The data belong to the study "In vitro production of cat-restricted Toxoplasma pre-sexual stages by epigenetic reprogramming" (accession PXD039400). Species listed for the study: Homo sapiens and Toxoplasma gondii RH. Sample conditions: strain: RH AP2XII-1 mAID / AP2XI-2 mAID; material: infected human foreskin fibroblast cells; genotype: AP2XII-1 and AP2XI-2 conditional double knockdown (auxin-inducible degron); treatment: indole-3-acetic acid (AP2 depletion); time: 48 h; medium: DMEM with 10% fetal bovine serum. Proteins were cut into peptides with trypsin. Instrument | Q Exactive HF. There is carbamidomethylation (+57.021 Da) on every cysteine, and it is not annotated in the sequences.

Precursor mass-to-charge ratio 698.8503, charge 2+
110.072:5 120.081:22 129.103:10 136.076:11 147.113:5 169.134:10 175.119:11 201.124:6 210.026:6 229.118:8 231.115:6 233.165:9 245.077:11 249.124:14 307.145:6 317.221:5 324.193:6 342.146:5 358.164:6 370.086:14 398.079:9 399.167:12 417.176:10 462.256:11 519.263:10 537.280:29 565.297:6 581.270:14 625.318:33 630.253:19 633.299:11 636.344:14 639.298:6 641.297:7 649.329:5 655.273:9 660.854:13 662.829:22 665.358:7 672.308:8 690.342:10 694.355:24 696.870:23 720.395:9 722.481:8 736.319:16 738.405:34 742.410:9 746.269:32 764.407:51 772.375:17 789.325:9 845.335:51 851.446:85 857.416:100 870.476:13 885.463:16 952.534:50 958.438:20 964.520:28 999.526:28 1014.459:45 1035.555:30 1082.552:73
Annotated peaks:
  129.103 y1-18
  136.076 imm Y
  147.113 y1
  245.077 b2
  462.256 y4
  625.318 y5
  720.395 y6-18
  738.405 y6
  772.375 b7
  952.534 y8
Rank 1: N(+0.98)EAETLIYSVEK [very high]
PTMs: deamidation on N1
Share of listed intensity explained: 16%
Bonds covered: 6 of 11
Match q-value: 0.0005
Organism: Toxoplasma gondii
Measured neutral mass: 1395.686 Da
Order not shown by the fragments: N1-E2, A3-E4, T5-L6, S9-E11